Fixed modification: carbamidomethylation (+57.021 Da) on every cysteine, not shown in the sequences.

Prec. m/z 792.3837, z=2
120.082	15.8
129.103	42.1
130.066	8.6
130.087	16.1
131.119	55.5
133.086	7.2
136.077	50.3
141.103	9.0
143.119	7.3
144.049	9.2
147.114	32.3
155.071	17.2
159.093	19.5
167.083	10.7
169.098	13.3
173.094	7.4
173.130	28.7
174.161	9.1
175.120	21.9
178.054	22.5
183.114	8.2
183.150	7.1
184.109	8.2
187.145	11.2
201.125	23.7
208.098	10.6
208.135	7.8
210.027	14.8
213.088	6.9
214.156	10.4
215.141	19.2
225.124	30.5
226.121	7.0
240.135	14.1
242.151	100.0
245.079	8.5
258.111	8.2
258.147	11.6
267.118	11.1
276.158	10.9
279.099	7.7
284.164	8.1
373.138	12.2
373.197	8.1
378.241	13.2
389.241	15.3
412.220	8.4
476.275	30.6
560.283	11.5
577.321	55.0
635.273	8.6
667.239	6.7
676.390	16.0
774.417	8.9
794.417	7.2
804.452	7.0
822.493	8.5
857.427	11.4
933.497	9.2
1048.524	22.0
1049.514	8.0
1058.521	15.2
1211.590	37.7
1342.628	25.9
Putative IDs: {"IQMYDEQVTSLEK": "confident"}
Formula: C68H110N16O25S | Theoretical neutral mass: 1582.7549 Da | Bond coverage: 11 of 12 | Protein: Protein bicaudal D homolog 1 (BICD1, Q96G01) | Position in protein: 459-471 | Species: Homo sapiens | Residues the ladder does not order: I1-Q2
Identified fragments:
ion	m/z
y1-H2O	129.103
y1-NH3	130.087
Y immonium	136.077
y1	147.114
int VT-CO	173.130
int VT-H2O	183.114
int VT	201.125
a2	214.156
b2-NH3	225.124
b2	242.151
int DE	245.079
int EQ	258.111
y2-H2O	258.147
y2	276.158
int YD	279.099
int DEQ	373.138
b3	373.197
y3	389.241
y4	476.275
y5	577.321
y6	676.390
y7	804.452
y8	933.497
y9	1048.524
y10	1211.590
y11	1342.628

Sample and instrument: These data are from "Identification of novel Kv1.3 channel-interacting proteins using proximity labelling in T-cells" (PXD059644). Sample organism: Homo sapiens. Conditions of this sample: strain: Jurkat clone E6-1; material: cells; medium: RPMI-1640 with 10% FBS. Proteins were subjected to digestion with trypsin. Measured on Q Exactive. Fragment m/z values are singly charged equivalents where a charge could be assigned, and as recorded otherwise.